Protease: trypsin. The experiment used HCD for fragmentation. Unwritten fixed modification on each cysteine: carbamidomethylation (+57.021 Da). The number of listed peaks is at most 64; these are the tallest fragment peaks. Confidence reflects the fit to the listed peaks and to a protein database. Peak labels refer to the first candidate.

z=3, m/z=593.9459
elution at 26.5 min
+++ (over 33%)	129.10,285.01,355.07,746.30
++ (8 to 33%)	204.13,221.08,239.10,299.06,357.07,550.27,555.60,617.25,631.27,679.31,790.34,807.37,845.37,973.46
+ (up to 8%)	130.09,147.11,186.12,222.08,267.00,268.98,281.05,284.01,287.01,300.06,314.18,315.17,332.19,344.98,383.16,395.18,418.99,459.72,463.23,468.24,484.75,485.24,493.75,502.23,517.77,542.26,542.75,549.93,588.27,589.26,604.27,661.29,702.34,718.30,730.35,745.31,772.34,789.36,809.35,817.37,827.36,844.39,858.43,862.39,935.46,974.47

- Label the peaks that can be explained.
  - y(1)-H2O, 129.10
- y(1)-NH3, 130.09
- y(1), 147.11
- y(2)-H2O, 186.12
- y(2), 204.13
- y(3)-H2O, 314.18
- y(3)-NH3, 315.17
- y(3), 332.19
- y(7)-H2O++, 395.18
- y(8)-NH3++, 459.72
- y(4), 463.23
- y(8)++, 468.24
- internal SREE, 502.23
- y(9)++, 517.77
- b(9)-H2O++, 542.26
- b(9)-NH3++, 542.75
- y(5), 550.27
- y(14)+++, 555.60
- prec-NH3+++, 588.27
- a(5), 589.26
- b(5), 617.25
- y(6)-H2O, 661.29
- y(6), 679.31
- a(6), 718.30
- b(6), 746.30
- y(7)-H2O, 789.36
- y(7)-NH3, 790.34
- y(7), 807.37
- a(7), 817.37
- b(7)-H2O, 827.36
- b(7), 845.37
- y(8), 935.46
- b(8), 973.46

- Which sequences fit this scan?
  DSREEQ[+0.9840]VKQESMQGK [99%]